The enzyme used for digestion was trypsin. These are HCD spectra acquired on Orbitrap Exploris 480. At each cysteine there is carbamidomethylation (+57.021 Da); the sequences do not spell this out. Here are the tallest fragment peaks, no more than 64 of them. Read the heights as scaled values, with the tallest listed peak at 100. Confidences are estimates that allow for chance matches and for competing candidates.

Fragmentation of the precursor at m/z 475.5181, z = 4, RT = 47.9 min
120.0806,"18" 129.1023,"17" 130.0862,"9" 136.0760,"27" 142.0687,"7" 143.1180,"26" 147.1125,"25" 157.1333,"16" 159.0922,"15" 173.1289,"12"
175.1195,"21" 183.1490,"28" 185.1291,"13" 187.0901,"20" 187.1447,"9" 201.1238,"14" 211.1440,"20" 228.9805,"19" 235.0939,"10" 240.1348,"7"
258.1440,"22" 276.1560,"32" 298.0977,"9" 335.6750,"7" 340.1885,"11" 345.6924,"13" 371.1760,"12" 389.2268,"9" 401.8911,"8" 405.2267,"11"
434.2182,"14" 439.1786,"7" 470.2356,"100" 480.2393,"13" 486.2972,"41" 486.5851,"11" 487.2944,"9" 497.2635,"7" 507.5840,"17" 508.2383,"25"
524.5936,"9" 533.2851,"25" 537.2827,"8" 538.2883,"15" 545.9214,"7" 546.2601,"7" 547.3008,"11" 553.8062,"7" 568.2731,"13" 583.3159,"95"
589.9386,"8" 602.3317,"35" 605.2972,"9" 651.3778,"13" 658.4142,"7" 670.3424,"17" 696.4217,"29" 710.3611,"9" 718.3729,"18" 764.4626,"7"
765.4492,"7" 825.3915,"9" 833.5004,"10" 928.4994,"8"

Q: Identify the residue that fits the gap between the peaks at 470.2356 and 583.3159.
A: With a residue mass of 113.0841, leucine or isoleucine (L/I) matches the gap of 113.0803.

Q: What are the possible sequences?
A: RTPDLLPLCHPIPLEK 0.99

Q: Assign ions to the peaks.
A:
147.1125  y1 +K
276.1560  y2 +E
486.2972  y4 +PL
696.4217  y6 +PI
497.2635  y8 2+ +CH
553.8062  y9 2+ +L
602.3317  y10 2+ +P
401.8911  y10 3+
470.2356  b4
583.3159  b5 +L
129.1023  y1-H2O
130.0862  y1-NH3
258.1440  y2-H2O
340.1885  b6-NH3 2+
371.1760  internal PLC
718.3729  internal PLCHPI

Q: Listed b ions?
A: b4 and b5.

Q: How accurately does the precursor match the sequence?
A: Expected m/z 475.5185; deviation -0.8 ppm.

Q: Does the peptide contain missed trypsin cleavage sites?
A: n = 1; after R1.